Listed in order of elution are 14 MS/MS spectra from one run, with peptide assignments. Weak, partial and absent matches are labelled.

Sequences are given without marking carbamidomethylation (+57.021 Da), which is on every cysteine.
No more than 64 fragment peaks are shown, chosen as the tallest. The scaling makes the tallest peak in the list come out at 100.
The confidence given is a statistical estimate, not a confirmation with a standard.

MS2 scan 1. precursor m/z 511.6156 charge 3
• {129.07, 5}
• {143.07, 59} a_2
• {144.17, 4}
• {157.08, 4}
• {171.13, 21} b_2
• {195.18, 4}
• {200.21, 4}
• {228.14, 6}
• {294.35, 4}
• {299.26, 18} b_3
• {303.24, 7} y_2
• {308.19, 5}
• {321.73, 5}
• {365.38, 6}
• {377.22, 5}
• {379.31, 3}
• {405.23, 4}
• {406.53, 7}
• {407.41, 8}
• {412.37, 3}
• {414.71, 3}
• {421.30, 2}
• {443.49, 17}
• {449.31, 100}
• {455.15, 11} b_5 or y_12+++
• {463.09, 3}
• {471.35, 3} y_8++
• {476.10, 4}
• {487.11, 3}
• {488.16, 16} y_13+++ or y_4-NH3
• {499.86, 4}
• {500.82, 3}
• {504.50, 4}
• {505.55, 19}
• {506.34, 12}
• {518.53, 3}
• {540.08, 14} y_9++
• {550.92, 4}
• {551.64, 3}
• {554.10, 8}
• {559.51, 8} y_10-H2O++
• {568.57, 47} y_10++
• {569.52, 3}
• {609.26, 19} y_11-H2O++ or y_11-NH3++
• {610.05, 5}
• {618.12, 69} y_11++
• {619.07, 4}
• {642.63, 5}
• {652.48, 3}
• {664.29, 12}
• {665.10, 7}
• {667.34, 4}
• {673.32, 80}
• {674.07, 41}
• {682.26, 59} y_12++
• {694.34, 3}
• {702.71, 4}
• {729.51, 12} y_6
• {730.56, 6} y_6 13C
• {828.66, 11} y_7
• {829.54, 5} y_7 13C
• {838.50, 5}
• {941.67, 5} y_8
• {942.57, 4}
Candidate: AVQVGHLVSHSN[Deamidated]RK (prob. 95%)
Theoretical neutral mass: 1531.8219 Da
Protein's organism: Methylorubrum extorquens
Observed mass: 1531.825 Da

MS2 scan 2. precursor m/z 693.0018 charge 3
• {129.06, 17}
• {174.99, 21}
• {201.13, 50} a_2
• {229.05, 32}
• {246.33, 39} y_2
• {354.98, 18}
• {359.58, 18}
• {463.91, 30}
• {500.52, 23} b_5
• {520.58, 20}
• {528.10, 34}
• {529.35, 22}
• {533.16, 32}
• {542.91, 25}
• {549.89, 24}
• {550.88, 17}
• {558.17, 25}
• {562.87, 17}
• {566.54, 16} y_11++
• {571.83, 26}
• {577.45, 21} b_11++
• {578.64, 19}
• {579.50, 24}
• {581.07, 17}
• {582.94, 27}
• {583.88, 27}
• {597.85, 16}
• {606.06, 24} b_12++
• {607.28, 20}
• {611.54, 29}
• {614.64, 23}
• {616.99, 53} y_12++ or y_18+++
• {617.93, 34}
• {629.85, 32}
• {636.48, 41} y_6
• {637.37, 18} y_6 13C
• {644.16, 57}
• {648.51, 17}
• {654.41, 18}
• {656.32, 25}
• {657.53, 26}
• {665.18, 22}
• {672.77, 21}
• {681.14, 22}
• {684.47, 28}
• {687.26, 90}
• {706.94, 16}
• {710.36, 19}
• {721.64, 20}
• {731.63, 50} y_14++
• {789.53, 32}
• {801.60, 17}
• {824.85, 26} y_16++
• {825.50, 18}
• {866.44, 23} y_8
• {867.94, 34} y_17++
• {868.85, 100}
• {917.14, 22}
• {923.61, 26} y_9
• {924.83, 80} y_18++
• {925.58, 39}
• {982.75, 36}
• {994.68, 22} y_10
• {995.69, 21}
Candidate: LDLSADKTTHAGTESSSEAR as its M+1 isotope (prob. 99%)
Theoretical neutral mass: 2074.9767 Da
Protein's organism: Methylorubrum extorquens
Observed mass: 2075.984 Da (M+1 peak)

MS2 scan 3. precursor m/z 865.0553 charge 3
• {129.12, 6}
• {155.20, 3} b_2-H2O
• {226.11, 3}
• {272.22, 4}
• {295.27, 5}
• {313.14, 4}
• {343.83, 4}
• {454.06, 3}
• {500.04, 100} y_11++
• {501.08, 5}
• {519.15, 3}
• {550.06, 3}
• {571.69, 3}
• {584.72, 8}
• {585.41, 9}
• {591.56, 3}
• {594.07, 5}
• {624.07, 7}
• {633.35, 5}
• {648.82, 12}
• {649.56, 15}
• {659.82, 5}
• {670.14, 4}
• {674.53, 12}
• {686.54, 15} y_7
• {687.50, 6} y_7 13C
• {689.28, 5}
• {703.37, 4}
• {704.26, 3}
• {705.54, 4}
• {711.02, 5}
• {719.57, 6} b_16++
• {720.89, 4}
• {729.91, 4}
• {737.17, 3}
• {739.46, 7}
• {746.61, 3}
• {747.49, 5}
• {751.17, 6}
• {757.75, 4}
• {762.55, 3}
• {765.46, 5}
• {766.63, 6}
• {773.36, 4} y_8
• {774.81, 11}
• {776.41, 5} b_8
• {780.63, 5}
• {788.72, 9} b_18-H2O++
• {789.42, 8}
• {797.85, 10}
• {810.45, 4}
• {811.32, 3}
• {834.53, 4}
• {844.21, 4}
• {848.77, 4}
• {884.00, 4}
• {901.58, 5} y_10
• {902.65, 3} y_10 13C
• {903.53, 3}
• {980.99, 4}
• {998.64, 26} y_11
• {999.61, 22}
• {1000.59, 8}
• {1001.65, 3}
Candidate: GDAM[Oxidation]KAGEMGGGSGNTGVPGASPAAEGNK as its M+2 isotope (prob. 70%) or GDSMKAGEMGGGSGNTGVPGASPAAEGNK as its M+2 isotope (prob. 15%) or GDAMKAGEM[Oxidation]GGGSGNTGVPGASPAAEGNK as its M+2 isotope (prob. 5%)
Observed mass: 2592.144 Da (M+2 peak)

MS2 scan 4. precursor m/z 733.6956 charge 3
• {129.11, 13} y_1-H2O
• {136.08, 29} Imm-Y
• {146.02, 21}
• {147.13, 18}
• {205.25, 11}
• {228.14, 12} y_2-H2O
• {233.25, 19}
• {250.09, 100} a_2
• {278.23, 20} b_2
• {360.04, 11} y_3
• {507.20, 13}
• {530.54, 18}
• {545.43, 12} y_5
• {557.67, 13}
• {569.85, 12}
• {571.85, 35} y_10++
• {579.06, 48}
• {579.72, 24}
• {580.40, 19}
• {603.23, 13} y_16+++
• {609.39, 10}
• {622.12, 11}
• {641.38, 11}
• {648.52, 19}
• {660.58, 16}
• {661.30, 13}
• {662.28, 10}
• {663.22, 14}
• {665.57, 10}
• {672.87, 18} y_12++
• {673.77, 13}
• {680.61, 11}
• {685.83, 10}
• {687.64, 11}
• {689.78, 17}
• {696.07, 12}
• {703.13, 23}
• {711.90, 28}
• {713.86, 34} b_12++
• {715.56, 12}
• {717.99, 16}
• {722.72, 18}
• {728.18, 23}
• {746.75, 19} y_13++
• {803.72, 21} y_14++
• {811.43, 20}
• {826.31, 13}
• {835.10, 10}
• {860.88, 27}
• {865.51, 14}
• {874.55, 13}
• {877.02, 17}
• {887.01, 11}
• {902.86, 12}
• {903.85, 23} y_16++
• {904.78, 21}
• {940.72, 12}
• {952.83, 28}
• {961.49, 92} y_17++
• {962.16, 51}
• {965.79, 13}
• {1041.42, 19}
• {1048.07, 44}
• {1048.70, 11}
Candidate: NYDSNNFSDLKQIN[Deamidated]KGNVK (prob. 80%) or NYDSNNFSDLKQ[Deamidated]INKGNVK (prob. 5%)
Observed mass: 2198.065 Da

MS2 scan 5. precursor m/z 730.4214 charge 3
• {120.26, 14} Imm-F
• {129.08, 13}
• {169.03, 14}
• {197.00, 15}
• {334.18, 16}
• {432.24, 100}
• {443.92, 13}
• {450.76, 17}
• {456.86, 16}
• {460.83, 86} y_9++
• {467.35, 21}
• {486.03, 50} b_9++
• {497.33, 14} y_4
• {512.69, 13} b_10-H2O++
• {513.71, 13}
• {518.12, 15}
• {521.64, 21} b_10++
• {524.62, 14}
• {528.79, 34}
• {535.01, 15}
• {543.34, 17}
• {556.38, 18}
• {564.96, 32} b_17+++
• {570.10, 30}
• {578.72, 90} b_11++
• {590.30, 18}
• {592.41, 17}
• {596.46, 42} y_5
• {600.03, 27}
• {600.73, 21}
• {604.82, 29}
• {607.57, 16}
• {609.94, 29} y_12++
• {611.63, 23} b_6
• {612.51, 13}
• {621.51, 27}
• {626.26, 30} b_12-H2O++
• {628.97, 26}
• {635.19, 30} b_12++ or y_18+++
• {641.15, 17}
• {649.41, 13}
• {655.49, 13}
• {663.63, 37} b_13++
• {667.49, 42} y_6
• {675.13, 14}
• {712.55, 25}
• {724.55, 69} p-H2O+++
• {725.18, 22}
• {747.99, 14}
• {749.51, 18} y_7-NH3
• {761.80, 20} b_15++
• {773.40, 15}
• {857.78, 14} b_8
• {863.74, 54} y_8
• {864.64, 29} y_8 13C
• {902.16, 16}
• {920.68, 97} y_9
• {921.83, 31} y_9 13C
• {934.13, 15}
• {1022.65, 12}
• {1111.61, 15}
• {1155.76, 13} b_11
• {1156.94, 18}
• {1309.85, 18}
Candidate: TGKRPAVFLANLGPVAVHNAR as its M+1 isotope (prob. 98%)
Theoretical neutral mass: 2187.2389 Da
Observed mass: 2188.242 Da (M+1 peak)

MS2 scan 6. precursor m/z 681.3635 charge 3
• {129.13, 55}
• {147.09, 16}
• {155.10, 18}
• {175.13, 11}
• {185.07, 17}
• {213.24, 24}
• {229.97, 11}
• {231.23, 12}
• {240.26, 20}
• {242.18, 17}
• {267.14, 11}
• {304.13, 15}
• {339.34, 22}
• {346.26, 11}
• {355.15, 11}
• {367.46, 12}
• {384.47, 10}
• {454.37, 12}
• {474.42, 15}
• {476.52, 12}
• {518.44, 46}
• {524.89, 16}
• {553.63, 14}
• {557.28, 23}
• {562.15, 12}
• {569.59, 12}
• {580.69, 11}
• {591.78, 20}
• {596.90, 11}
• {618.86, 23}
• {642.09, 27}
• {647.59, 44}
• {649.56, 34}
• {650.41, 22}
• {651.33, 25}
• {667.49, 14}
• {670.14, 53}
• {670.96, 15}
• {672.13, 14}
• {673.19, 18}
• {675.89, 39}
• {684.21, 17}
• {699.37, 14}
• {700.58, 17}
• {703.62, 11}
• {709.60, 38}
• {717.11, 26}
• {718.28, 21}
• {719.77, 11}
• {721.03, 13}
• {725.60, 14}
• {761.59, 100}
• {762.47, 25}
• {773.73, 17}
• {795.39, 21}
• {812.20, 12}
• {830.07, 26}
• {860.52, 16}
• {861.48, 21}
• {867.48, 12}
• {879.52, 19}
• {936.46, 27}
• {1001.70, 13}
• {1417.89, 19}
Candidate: unassigned
Observed mass: 2041.069 Da

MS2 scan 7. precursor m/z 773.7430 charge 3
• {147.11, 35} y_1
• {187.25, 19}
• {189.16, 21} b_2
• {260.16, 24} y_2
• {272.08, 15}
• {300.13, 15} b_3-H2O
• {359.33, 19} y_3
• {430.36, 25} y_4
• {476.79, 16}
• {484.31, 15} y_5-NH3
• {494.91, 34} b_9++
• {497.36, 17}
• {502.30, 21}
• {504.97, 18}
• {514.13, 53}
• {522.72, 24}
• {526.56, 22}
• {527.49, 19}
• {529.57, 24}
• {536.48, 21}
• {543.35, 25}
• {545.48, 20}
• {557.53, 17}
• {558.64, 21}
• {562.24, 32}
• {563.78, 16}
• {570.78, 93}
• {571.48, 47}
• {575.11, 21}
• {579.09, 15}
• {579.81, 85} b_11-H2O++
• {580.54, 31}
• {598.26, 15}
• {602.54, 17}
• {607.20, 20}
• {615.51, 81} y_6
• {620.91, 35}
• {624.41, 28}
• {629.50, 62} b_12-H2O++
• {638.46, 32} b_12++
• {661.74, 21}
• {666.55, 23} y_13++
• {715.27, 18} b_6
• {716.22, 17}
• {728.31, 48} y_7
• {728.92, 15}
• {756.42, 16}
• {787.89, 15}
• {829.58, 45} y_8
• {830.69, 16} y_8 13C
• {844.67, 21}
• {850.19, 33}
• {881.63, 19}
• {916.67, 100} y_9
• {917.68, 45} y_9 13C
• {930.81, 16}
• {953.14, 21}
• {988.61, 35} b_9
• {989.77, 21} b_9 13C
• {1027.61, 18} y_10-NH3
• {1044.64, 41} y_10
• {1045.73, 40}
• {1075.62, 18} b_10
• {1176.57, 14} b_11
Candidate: TSEQLRN[Deamidated]SASTVQSTLNAAVLK (prob. 80%) or TSEQ[Deamidated]LRNSASTVQSTLNAAVLK (prob. 15%)
Protein's organism: Methylorubrum extorquens
Observed mass: 2318.207 Da

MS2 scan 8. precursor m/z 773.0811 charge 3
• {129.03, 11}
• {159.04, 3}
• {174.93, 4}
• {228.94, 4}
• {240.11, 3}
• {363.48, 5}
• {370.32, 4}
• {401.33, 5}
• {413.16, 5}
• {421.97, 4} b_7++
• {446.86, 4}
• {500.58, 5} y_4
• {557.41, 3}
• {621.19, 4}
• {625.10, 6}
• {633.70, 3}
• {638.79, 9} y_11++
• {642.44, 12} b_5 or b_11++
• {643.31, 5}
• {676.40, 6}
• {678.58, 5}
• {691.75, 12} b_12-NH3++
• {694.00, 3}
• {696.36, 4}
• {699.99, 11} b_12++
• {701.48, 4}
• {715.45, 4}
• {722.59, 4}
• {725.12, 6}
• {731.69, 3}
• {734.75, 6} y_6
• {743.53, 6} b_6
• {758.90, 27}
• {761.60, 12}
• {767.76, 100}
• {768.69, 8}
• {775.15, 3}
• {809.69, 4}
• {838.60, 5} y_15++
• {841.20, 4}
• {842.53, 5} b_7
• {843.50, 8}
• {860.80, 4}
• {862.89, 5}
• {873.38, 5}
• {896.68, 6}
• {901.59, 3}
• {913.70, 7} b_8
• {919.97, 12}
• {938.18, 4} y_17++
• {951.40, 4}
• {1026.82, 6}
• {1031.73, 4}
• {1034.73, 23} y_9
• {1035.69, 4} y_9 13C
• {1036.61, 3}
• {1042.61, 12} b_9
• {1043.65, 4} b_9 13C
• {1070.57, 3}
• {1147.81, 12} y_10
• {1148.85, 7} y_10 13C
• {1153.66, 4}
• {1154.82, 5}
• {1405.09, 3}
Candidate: [Carbamyl]-RNEAQTVAEKLDGQSFVLIR (prob. 80%)
Observed mass: 2316.221 Da

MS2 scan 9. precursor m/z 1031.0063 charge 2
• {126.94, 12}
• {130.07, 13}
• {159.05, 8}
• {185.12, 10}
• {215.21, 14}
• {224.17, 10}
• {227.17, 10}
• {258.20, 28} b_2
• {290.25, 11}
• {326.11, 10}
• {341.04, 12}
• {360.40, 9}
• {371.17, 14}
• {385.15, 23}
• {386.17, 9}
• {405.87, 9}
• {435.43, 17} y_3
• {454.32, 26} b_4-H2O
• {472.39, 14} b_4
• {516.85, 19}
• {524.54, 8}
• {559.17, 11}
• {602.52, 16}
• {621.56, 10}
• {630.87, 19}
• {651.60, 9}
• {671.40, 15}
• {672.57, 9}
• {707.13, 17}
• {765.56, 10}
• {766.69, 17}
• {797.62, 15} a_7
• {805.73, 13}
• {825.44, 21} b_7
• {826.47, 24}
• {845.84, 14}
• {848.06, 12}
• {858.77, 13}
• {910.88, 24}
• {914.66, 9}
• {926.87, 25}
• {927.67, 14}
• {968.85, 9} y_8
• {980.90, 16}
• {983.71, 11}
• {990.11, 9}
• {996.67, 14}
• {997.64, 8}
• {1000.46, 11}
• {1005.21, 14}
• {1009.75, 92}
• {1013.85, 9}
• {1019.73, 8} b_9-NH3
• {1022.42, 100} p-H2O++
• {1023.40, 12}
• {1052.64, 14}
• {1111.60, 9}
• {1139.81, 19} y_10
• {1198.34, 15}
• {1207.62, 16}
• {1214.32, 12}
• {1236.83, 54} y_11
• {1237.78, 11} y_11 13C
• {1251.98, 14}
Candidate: [Carbamyl]-TILTTDHPNGGVFTEYPR (prob. 40%)
Observed mass: 2059.998 Da

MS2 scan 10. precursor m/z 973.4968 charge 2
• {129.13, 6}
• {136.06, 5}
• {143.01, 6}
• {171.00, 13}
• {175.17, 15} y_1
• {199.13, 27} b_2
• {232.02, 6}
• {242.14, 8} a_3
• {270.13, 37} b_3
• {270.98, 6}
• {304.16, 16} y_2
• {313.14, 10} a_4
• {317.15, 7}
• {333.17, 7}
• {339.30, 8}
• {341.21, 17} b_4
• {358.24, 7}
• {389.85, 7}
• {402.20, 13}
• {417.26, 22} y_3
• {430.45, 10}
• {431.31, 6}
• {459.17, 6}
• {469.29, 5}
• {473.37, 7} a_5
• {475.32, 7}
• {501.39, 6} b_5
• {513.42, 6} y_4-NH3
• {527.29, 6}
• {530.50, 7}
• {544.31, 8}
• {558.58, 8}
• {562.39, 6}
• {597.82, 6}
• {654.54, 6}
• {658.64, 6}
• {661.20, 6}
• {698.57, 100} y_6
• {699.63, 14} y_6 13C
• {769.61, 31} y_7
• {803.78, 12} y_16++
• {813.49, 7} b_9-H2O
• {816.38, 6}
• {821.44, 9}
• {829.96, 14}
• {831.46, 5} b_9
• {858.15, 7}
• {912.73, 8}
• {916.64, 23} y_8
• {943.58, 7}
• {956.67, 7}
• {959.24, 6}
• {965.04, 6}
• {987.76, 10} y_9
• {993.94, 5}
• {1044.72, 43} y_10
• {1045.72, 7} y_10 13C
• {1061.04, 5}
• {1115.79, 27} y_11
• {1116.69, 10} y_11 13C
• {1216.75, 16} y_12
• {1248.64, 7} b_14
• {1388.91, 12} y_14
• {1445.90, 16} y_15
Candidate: VVAACGN[Deamidated]GTAGAFAPALLER (prob. 95%)
Theoretical neutral mass: 1944.9727 Da
Observed mass: 1944.979 Da

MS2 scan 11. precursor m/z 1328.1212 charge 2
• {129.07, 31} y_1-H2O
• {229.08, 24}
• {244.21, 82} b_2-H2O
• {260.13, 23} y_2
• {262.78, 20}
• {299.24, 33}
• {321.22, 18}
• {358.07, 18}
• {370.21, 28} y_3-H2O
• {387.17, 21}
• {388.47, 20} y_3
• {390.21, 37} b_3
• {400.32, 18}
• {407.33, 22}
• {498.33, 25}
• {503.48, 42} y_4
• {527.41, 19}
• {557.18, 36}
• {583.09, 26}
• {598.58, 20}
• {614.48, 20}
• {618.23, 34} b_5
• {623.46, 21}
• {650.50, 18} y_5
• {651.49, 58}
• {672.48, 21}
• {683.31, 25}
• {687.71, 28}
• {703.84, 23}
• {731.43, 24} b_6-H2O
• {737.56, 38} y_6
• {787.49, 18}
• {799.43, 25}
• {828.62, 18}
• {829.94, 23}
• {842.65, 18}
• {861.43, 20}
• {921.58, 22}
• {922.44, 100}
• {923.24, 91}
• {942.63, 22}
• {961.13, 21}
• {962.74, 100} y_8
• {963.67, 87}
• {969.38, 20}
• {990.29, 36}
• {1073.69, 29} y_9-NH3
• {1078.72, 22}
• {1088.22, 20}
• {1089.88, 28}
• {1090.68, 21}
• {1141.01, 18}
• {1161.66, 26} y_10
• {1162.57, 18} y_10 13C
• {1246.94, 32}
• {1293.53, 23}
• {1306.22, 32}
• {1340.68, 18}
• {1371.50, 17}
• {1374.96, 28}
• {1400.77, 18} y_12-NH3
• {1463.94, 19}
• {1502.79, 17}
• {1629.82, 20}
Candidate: M[Oxidation]NQEVMNLFNQQAQPQSFDQIK as its M+1 isotope (prob. 80%) or MNQEVM[Oxidation]NLFNQQAQPQSFDQIK as its M+1 isotope (prob. 5%)
Protein's organism: Methylorubrum extorquens
Observed mass: 2654.228 Da (M+1 peak)

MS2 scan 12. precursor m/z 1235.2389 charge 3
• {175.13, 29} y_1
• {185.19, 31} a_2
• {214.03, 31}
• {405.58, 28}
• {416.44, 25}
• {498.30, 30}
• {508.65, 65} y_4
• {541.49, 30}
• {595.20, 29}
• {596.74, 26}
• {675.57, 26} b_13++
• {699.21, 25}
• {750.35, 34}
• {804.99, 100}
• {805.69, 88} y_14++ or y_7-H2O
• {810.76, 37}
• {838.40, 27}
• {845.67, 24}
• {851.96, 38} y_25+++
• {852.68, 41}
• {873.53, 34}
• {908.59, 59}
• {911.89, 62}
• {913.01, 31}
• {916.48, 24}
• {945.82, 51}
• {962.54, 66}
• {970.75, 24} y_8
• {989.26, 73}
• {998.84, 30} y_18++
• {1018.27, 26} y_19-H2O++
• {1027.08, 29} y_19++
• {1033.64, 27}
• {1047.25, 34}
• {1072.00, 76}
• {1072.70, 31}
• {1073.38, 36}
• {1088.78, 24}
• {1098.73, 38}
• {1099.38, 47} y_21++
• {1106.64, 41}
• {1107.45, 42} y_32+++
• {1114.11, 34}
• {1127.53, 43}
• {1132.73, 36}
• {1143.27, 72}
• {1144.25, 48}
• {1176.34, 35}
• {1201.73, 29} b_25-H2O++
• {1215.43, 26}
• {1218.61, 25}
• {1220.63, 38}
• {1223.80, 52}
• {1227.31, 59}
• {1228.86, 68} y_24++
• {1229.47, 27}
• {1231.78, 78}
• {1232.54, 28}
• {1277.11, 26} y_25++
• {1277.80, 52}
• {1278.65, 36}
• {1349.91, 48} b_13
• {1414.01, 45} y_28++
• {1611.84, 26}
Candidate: VIDGFM[Oxidation]AQTGDPTGTGSGGSELPDLNAEFN[Deamidated]AEPHVR (prob. 80%)
Observed mass: 3702.695 Da

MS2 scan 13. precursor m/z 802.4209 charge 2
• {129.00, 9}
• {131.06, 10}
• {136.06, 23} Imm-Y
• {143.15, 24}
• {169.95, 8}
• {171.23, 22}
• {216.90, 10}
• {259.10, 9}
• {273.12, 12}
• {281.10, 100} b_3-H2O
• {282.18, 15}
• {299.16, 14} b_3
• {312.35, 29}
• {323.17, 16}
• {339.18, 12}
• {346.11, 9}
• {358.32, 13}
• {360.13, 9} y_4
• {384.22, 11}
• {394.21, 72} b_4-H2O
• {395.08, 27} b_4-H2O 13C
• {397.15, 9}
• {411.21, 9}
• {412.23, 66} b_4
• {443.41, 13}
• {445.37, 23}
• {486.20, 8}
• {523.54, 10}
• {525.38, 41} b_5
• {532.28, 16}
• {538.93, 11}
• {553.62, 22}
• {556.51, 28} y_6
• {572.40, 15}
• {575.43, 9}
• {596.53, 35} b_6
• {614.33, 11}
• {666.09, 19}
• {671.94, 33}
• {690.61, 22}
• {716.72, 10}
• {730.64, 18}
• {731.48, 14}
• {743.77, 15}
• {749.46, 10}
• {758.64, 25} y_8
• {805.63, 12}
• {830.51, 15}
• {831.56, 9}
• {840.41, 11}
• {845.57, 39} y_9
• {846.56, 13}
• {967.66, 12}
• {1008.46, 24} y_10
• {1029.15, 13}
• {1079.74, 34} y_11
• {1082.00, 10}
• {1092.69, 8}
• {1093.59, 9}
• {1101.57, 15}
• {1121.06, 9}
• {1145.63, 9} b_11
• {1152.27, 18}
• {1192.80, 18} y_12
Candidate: [Carbamyl]-GPTLLAYSSDPVAAAK (prob. 90%)
Theoretical neutral mass: 1602.8253 Da
Protein's organism: Methylorubrum extorquens
Observed mass: 1602.827 Da

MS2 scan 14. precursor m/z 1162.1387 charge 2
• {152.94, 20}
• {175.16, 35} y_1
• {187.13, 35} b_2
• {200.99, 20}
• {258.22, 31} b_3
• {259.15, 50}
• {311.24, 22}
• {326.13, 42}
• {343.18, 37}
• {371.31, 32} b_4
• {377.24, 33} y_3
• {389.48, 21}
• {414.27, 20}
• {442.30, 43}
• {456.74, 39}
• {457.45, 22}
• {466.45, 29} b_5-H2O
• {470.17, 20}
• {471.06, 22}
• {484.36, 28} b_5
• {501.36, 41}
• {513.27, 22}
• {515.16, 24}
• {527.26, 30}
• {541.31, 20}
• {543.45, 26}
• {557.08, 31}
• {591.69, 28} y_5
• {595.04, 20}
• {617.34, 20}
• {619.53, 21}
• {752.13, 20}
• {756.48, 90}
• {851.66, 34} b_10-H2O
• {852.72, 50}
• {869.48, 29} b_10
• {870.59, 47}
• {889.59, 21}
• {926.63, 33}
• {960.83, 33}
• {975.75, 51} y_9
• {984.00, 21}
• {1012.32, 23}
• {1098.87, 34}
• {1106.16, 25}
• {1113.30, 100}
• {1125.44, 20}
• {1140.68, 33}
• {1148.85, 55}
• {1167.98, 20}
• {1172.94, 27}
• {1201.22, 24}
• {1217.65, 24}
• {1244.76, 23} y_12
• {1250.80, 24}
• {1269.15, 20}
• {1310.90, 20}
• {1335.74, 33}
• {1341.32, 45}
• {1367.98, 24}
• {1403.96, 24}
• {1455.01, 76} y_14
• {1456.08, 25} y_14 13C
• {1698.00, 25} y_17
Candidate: GEALLAADGAPIGIVGVVQ[Deamidated]DVTTR (prob. 55%)
Observed mass: 2322.263 Da

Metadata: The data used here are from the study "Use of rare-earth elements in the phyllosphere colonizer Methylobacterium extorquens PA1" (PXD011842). Origin (species): Methylorubrum extorquens PA1. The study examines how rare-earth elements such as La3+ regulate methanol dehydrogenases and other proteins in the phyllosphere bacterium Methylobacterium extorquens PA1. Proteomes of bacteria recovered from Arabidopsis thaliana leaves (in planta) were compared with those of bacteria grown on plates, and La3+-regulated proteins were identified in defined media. The sample: strain: PA1; material: bacterial cells. Digestion of the proteins employed trypsin. The peptide ions were fragmented by HCD; the mass spectrometer was Orbitrap Fusion. Expect fragment mass errors of up to 0.5 m/z.